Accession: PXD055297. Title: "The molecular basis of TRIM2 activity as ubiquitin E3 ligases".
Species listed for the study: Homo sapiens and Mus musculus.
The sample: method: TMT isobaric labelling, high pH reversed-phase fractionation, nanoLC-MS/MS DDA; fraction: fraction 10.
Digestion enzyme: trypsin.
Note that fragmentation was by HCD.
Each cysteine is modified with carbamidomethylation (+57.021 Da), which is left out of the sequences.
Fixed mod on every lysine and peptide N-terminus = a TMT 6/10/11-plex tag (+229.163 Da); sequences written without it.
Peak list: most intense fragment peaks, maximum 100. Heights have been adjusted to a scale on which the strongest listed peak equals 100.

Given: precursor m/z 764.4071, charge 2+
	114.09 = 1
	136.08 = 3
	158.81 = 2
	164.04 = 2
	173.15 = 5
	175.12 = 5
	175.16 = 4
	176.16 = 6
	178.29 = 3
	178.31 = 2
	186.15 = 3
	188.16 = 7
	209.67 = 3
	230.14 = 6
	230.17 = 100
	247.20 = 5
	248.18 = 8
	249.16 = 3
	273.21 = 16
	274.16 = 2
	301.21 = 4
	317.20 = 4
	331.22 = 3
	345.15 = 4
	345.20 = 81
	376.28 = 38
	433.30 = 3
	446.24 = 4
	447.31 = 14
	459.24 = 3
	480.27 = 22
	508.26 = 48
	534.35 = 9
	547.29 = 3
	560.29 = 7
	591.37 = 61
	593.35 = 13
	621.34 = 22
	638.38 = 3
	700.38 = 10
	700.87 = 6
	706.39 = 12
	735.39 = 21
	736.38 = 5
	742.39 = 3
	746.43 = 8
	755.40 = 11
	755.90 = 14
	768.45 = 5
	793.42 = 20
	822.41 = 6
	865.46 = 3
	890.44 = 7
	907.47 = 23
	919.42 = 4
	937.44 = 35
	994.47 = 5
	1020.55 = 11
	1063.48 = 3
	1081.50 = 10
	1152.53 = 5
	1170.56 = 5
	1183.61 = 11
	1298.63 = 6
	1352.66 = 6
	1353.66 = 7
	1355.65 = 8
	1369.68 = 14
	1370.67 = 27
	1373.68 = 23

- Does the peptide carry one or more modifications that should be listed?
  No modification to report.

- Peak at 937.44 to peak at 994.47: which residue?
  The spacing of 57.03 matches glycine (G), whose residue mass is 57.02.

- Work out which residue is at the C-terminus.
  K, that is, lysine.

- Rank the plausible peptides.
  DYLNSDGSAK
ID confidence: very high, 99%

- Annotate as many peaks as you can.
  y1 (376.28), y2 (447.31), y3 (534.35), y4 (591.37), y5 (706.39), y6 (793.42), y7 (907.47), y8 (1020.55), y9 (1183.61), b1 (345.20), b2 (508.26), b3 (621.34), b4 (735.39), b5 (822.41), b6 (937.44), b7 (994.47), b8 (1081.50), b9 (1152.53), y7-NH3 (890.44), b6-H2O (919.42), b8-H2O (1063.48), a1 (317.20), a2 (480.27), a3 (593.35), prec-H2O++ (755.40), prec-NH3++ (755.90), immonium Y (136.08), cleaved tag (230.17)

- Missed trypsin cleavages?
  None present.

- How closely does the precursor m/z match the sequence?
  The m/z calculates to 764.4064, so the error is +0.9 ppm.